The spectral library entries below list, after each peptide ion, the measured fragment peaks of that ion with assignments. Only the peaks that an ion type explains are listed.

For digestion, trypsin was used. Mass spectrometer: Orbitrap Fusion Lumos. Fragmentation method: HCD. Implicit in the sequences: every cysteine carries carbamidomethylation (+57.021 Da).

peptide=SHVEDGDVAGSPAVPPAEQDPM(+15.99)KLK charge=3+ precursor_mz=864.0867
169.097 | 11.5 [internal-PA]
225.098 | 20.6 [b2]
256.128 | 3.1 [internal-SPA]
260.194 | 3.1 [y2]
268.164 | 7.8 [y4²⁺]
324.166 | 3.0 [b3]
455.699 | 7.2 [b9²⁺]
484.207 | 3.5 [b10²⁺]
518.719 | 8.6 [b11-H2O²⁺]
567.245 | 3.8 [b12-H2O²⁺]
568.380 | 7.1 [y5-CH4SO]
586.802 | 7.7 [y10²⁺]
603.328 | 26.2 [y11-CH4SO²⁺]
611.773 | 3.1 [b13²⁺]
626.323 | 3.9 [y11-H2O²⁺]
632.379 | 20.8 [y5]
635.327 | 100.0 [y11²⁺]
638.278 | 24.3 [internal-PPAEQD]
684.860 | 3.0 [y12²⁺]
740.281 | 11.1 [b7]
839.351 | 18.9 [b8]
910.392 | 15.7 [b9]
967.408 | 10.0 [b10]
1036.433 | 25.3 [b11-H2O]
1054.441 | 37.4 [b11]
1108.599 | 3.5 [y10-CH4SO]
1172.597 | 13.6 [y10]
1205.651 | 23.4 [y11-CH4SO]
1222.532 | 28.6 [b13]
1269.650 | 76.4 [y11]
1293.601 | 3.6 [a14]
1321.603 | 28.0 [b14]
Chance of being right: 0.99